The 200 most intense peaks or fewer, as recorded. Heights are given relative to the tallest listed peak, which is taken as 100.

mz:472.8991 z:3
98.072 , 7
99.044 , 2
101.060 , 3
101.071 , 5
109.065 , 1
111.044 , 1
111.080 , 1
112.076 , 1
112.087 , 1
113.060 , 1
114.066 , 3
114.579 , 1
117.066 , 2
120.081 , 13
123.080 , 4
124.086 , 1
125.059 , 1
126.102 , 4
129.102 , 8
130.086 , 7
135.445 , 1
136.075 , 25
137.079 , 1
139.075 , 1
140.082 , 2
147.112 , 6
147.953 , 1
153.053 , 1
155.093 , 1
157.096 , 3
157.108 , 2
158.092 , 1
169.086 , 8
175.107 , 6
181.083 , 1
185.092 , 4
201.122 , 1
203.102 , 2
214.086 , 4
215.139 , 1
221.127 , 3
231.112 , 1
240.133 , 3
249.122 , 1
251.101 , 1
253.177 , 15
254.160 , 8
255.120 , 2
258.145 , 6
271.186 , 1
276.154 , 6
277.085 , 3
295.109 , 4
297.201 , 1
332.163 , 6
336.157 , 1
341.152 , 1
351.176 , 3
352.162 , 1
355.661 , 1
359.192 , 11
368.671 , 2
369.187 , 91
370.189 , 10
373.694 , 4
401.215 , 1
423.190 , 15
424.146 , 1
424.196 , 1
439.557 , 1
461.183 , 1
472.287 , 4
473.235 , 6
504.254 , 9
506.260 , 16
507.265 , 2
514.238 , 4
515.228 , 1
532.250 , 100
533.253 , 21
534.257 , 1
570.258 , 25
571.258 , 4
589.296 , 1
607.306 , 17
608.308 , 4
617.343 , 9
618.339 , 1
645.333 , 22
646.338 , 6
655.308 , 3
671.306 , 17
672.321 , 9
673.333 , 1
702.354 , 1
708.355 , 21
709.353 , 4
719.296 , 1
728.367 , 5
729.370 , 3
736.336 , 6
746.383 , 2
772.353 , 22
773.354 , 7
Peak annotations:
147.112,y1
276.154,y2
423.190,y3
570.258,y4
671.306,y5
336.157,y5²⁺
772.353,y6
254.160,b2
369.187,b3
532.250,b4
645.333,b5
746.383,b6
373.694,b6²⁺
129.102,y1-H2O
130.086,y1-NH3
258.145,y2-H2O
359.192,y3-CH4SO
506.260,y4-CH4SO
607.306,y5-CH4SO
708.355,y6-CH4SO
351.176,b3-H2O
352.162,b3-NH3
514.238,b4-H2O
515.228,b4-NH3
728.367,b6-H2O
504.254,a4
617.343,a5
175.107,internal TT-CO
185.092,internal TT-H2O
203.102,internal TT
215.139,internal IT
221.127,internal TF-CO
231.112,internal TF-H2O
249.122,internal TF
277.085,internal M[Oxidation]E
295.109,internal FM[Oxidation]
112.087,R-NH3 immonium
120.081,F immonium
136.075,Y immonium
137.079,Y immonium M+1
370.189,b3 M+1
424.196,y3 M+1
507.265,y4-CH4SO M+1
533.253,b4 M+1
534.257,b4 M+2
571.258,y4 M+1
608.308,y5-CH4SO M+1
646.338,b5 M+1
709.353,y6-CH4SO M+1
729.370,b6-H2O M+1
773.354,y6 M+1
Possible sequences:
- RPDYITTFM[Oxidation]EK | almost certain
PTMs: oxidation on M9; Matched intensity: 81%; Backbone bonds with an ion: 9 of 10; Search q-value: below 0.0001; Observed mass: 1415.675 Da; Order not shown by the fragments: R1-P2

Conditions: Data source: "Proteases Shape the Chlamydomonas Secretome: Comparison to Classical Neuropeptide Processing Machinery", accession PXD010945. The sample analysed here came from Chlamydomonas reinhardtii. Experimental condition: material: soluble secretome of mating gametes; extract: SDS-PAGE gel slice, tryptic digest. Enzyme: trypsin. The instrument in this experiment was Orbitrap Fusion.